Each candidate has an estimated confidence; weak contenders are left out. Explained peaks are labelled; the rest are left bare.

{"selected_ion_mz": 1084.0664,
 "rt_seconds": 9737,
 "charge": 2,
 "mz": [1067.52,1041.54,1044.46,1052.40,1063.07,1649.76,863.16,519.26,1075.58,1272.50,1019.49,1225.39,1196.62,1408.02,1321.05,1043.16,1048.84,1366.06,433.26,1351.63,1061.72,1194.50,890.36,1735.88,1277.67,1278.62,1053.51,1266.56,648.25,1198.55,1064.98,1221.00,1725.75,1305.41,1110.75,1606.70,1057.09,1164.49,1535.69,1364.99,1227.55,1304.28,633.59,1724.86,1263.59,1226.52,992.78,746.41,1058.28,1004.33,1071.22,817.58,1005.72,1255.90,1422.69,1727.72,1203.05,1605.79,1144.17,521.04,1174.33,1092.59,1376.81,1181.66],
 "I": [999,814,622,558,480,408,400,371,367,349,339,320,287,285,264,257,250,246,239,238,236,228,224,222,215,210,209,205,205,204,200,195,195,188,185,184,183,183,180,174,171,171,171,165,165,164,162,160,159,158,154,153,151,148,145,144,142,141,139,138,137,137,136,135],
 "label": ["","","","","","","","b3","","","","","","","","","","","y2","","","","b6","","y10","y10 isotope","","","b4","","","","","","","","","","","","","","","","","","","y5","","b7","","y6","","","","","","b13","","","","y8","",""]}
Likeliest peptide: [TMT6plex]-SSDEIENAFQALAEGK[TMT6plex] [0.90]
Monoisotopic mass: 2166.1210 Da | Error: -1.3 ppm | Intensity explained: 14% | Bonds covered: 9 of 15 | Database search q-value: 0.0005 | Organism: Homo sapiens | Measured neutral mass: 2166.118 Da | Order taken from the database: S1-D3, I5-E6, F9-Q10, L12-A13, G15-K16

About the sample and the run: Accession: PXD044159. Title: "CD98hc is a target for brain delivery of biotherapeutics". Taxon: Homo sapiens. Protease for the digest: trypsin. Precursors were fragmented using CID; instrument: Orbitrap Fusion. Low-resolution MS/MS; allow 0.5 m/z on fragment masses.